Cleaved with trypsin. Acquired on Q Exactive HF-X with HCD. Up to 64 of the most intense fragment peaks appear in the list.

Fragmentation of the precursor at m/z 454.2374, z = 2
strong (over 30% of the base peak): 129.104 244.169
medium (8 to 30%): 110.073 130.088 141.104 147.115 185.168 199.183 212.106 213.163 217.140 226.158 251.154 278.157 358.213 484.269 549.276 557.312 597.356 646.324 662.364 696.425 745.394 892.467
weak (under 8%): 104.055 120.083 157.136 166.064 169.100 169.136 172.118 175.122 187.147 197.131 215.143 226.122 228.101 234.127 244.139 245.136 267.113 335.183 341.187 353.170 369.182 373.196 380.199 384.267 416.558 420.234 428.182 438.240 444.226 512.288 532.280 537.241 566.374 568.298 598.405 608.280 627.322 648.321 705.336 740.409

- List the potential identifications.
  {"GSTLEAAMK": "99%"}

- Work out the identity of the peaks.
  {"129.104": "y1-H2O", "147.115": "y1", "549.276": "y5", "278.157": "y2", "130.088": "y1-NH3", "662.364": "y6", "420.234": "y4", "341.187": "b4-H2O", "104.055": "imm M", "228.101": "b3-H2O"}
Probable co-eluting peptide: IIDKFVNGEQAK, charge 3, m/z 454.59; its peaks: y5 532.280, y6 646.324, y7 745.394, y8 892.467